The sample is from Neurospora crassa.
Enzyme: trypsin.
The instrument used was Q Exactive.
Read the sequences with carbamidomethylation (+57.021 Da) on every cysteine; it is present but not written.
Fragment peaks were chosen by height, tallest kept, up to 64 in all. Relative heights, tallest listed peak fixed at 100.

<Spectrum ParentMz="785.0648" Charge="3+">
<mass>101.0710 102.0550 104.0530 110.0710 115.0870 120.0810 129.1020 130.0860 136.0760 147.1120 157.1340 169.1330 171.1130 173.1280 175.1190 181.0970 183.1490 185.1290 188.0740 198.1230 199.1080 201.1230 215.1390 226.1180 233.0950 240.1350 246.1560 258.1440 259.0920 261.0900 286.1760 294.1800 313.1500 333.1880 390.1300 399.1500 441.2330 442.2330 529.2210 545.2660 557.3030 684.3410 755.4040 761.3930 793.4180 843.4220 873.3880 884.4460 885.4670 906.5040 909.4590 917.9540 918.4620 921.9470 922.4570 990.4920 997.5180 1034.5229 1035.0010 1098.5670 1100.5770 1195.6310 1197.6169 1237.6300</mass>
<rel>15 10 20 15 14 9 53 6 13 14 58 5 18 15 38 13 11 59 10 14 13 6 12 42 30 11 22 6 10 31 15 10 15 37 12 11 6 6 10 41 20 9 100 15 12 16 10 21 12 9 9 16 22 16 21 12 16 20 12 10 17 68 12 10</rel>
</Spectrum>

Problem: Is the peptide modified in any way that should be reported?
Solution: No, none to report.

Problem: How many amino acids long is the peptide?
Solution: Number of residues: 22.

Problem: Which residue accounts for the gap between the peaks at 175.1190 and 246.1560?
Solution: The distance between the peaks is 71.0370, which fits the residue mass of alanine (A), 71.0371.

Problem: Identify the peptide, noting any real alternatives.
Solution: {"ALTPQSSESEKPTLEPLPDSAR": 0.99}

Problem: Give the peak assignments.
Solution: 175.12 = y1; 246.16 = y2; 333.19 = y3; 545.27 = y5; 755.40 = y7; 884.45 = y8; 1195.63 = y11; 185.13 = b2; 286.18 = b3; 761.39 = y14-H2O++; 157.13 = a2; 171.11 = int. TP-CO; 181.10 = int. TP-H2O; 198.12 = int. PQ-CO; 199.11 = int. TP; 215.14 = int. LT; 226.12 = int. PQ; 240.14 = int. EK-H2O; 258.14 = int. EK; 313.15 = int. PQS; 441.23 = int. PTLE; 442.23 = int. SEKP; 529.22 = int. PQSSE; 101.07 = immonium Q; 102.06 = immonium E

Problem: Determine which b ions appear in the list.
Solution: b2 and b3.

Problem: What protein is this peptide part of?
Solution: UDP-N-acetylglucosamine diphosphorylase (NCU02109, Q7SDM4), residues 61 to 82.

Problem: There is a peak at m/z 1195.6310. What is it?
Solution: m/z 1195.6310 is due to y11, that is, the last 11 residues (PTLEPLPDSAR), charge 1+.